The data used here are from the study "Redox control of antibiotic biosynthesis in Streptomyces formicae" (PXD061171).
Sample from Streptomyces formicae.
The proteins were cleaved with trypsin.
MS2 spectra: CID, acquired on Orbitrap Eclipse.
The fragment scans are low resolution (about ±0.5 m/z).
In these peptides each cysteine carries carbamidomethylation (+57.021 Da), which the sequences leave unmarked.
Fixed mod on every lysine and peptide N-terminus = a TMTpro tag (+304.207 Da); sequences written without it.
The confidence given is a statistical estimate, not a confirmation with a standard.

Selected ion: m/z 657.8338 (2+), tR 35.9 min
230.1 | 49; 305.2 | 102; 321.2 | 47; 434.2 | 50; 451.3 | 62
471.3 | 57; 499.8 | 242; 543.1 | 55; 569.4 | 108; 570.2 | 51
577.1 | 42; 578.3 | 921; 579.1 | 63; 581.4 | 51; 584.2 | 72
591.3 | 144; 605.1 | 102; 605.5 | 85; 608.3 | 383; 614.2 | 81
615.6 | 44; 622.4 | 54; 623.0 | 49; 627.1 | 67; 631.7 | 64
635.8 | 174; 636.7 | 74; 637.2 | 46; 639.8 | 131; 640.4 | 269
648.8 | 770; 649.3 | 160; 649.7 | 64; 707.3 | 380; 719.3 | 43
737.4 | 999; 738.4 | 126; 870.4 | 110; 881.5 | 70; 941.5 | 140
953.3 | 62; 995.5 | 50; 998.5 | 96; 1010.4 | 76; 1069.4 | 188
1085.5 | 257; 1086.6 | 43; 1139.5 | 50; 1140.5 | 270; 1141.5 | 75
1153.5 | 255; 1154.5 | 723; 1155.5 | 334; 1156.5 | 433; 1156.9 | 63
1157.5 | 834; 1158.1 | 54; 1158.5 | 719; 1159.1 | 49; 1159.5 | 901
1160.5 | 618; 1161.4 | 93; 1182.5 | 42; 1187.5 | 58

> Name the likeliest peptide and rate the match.
- GTDEYAGAAR (confident)

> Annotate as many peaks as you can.
608.3 = y6, 305.2 = y6²⁺, 737.4 = y7, 578.3 = b3, 707.3 = b4, 870.4 = b5, 941.5 = b6, 998.5 = b7, 1069.4 = b8, 1140.5 = b9, 591.3 = y6-NH3, 719.3 = y7-H2O, 648.8 = p-H2O²⁺, 738.4 = y7 M+1, 1141.5 = b9 M+1

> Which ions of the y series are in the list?
y6 and y7.

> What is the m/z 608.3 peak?
The m/z 608.3 peak is y6, meaning the last 6 residues (YAGAAR), charge 1+.

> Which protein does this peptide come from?
Rossmann fold nucleotide-binding protein (KY5_5805c, A0A291QHA3), residues 172 to 181.